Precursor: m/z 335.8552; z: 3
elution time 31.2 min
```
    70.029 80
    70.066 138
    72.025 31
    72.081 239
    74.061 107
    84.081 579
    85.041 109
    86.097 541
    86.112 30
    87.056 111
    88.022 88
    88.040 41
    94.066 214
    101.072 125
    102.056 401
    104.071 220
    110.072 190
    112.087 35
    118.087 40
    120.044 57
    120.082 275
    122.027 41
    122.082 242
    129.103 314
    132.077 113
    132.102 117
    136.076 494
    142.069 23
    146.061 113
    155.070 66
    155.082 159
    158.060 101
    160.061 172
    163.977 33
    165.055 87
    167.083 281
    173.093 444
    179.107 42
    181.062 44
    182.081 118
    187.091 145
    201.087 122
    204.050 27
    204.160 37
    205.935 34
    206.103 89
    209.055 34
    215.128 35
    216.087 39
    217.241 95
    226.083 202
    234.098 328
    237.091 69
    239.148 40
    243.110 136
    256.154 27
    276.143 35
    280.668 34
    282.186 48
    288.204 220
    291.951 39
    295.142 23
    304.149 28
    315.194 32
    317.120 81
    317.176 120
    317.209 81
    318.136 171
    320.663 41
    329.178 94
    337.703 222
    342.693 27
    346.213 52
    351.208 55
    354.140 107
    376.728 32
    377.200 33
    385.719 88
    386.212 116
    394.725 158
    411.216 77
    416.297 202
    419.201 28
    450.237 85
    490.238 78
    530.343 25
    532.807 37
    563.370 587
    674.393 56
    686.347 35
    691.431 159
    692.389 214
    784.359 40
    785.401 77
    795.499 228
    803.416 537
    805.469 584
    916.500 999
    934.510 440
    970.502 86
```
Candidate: AENQFKRI, firm
Molecular formula: C44H72N14O13
Mass error: +3.4 ppm
Explained intensity: 44%
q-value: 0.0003
Residues the ladder does not order: none
Marked peaks: imm(K-NH3) at 84.081 | imm(L/I) at 86.097 | imm(N) at 87.056 | imm(Q) at 101.072 | imm(E) at 102.056 | imm(R-NH3) at 112.087 | imm(F) at 120.082 | y1 at 132.102 | a2 at 173.093 | b2 at 201.087 | y4 2+ at 282.186 | y2 at 288.204 | y5-NH3 2+ at 337.703 | y5 2+ at 346.213 | y6-NH3 2+ at 394.725 | y3 at 416.297 | y4 at 563.370 | y5-NH3 at 674.393 | y5 at 691.431 | y6 at 805.469 | y7-H2O at 916.500 | y7 at 934.510

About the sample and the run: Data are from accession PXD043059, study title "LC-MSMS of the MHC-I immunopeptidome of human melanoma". Sample organism: Homo sapiens. No protease was added before measurement. Acquisition instrument: orbitrap.